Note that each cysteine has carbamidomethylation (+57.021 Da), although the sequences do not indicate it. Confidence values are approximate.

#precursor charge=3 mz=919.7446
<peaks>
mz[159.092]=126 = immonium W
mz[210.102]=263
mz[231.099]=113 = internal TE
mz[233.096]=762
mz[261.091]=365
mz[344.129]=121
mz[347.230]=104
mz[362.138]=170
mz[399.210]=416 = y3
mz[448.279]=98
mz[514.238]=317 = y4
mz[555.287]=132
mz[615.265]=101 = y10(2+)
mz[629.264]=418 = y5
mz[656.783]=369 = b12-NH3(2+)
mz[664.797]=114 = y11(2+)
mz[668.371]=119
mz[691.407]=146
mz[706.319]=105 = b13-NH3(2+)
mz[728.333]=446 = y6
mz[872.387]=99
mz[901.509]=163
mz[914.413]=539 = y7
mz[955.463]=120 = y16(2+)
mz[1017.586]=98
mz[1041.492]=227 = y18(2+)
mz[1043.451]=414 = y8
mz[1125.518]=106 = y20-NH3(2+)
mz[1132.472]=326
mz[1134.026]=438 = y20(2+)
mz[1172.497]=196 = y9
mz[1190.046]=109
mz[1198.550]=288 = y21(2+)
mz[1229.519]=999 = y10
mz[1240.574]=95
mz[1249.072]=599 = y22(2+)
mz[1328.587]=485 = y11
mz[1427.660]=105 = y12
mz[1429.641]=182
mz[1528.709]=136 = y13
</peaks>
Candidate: CVTEGQGDRQPTVVGEEWVDDHSR with an M+1 precursor
Posterior probability: 85%
Molecular formula: C113H174N36O43S
Calculated monoisotopic mass: 2755.2256 Da
Share of listed intensity explained: 68%
Bonds covered: 16 of 23
Protein's organism: Homo sapiens

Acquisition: This one is from Homo sapiens. Sample conditions: material: stimulated saliva; extract: LysC and trypsin digest; method: nano-LC C18 reversed phase, Q Exactive HF, top12 DDA HCD. Enzymatic digestion was performed using trypsin. Fragmentation by HCD.